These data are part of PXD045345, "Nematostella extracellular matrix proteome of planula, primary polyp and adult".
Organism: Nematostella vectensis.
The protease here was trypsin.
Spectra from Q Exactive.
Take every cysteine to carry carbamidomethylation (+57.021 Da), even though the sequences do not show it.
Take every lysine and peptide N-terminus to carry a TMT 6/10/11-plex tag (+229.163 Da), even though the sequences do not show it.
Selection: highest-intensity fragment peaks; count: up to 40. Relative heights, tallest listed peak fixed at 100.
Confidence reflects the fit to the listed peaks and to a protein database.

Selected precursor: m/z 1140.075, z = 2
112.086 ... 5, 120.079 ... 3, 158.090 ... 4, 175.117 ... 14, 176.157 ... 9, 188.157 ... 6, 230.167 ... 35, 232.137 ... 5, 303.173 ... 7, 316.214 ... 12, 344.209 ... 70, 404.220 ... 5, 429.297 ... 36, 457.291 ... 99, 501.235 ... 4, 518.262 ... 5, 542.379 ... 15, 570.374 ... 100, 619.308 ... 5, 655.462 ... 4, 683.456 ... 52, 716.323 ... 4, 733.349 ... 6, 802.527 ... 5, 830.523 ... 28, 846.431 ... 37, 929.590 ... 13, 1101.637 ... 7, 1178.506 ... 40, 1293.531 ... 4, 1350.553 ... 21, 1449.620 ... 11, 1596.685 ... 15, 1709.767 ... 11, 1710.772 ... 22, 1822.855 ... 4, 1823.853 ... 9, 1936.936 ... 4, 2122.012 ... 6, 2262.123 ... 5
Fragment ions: y1 +R (175.117); y2 +G (232.137); y3 +A (303.173); y4 +T (404.220); y5 +N (518.262); y6 +T (619.308); y7 +N (733.349); y8 +I (846.431); y11 +GCD (1178.506); y12 +D (1293.531); y13 +G (1350.553); y14 +V (1449.620); y15 +F (1596.685); y16 +I (1709.767); y17 +I (1822.855); b1 +N (344.209); b2 +L (457.291); b3 +I (570.374); b4 +I (683.456); b5 +F (830.523); b6 +V (929.590); b8 +GD (1101.637); y1-NH3 (158.090); y5-NH3 (501.235); y7-NH3 (716.323); a1 (316.214); a2 (429.297); a3 (542.379); a4 (655.462); a5 (802.527); R-NH3 immonium (112.086); F immonium (120.079); cleaved tag (230.167); y16 isotope (1710.772)
Call: NLIIFVGDGCDINTNTAGR
Probability: 99%
PTMs: only the fixed ones; Chemical formula: C94[13C]4H160N27[15N]O32S; Theoretical neutral mass: 2278.1579 Da; Cleavages seen: 16 of 18; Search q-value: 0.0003; Species: Nematostella vectensis; Precursor neutral mass: 2278.135 Da; Residues the ladder does not order: G9-D11